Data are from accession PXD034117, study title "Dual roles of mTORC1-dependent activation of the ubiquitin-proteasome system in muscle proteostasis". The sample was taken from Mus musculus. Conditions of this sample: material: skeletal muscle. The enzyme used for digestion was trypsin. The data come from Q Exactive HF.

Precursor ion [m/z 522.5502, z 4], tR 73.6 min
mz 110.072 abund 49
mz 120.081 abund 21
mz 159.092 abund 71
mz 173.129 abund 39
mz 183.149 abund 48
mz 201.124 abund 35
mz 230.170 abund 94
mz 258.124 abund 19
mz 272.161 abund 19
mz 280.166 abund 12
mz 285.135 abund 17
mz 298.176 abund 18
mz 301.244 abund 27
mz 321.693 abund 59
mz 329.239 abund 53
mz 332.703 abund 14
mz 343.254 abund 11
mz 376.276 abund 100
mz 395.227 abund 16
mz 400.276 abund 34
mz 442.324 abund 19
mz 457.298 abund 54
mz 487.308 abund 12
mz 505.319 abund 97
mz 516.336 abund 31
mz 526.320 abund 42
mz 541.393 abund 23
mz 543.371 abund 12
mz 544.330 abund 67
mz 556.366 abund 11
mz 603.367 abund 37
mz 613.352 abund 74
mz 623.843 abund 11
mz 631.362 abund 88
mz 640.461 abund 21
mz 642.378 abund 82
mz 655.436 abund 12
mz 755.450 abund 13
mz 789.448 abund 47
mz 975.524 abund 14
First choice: (tmt)-VAGSSPISIAWFHEK(tmt), probability 99%
PTMs: a TMT 6/10/11-plex tag on the N-terminus and a TMT 6/10/11-plex tag on K15
Calculated mass: 2086.1617 Da
Cleavages seen: 11 of 14
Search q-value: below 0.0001
Species: Mus musculus
Measured neutral mass: 2086.172 Da
Fragment annotation:
- 376.276: y1
- 505.319: y2
- 642.378: y3
- 321.693: y3(2+)
- 789.448: y4
- 395.227: y4(2+)
- 975.524: y5
- 623.843: y8(2+)
- 329.239: b1
- 400.276: b2
- 457.298: b3
- 544.330: b4
- 631.362: b5
- 487.308: y2-H2O
- 526.320: b4-H2O
- 613.352: b5-H2O
- 301.244: a1
- 516.336: a4
- 603.367: a5
- 173.129: int IS-CO
- 201.124: int IS
- 258.124: int AW
- 272.161: int SIA
- 280.166: int SPI-H2O
- 285.135: int FH
- 298.176: int SPI
- 110.072: imm H
- 120.081: imm F
- 159.092: imm W
- 230.170: tag ion